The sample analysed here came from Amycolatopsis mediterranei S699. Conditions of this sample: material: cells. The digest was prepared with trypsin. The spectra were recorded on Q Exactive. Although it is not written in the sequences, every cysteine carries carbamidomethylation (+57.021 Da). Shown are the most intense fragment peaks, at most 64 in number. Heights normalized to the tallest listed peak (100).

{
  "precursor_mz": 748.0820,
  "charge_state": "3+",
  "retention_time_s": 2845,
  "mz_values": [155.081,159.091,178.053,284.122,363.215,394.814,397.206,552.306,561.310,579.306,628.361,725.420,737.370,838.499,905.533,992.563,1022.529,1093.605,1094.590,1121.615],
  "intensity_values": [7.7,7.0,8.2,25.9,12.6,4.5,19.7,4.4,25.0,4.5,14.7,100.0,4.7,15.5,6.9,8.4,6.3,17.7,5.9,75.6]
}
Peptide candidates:
#1 VPLRPVGWSEPGELPPGVLDK (0.90)
Molecular formula: C104H164N26O29
Cleavages seen: 6 of 20
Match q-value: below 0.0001
Protein: Glycosyl transferase (RAM_04625, A0A9R0NRP5)
Organism: Amycolatopsis mediterranei
Neutral mass: 2241.224 Da
Residues whose order the peaks leave open: V1-W8, P11-E13, P16-K21
Peaks accounted for: 155.081 PG internal | 159.091 immonium W | 284.122 EPG internal | 363.215 y7(2+) | 397.206 PGEL internal | 552.306 b10-18(2+) | 561.310 b10(2+) | 628.361 y6 | 725.420 y7 | 838.499 y8 | 905.533 b8 | 992.563 b9 | 1121.615 b10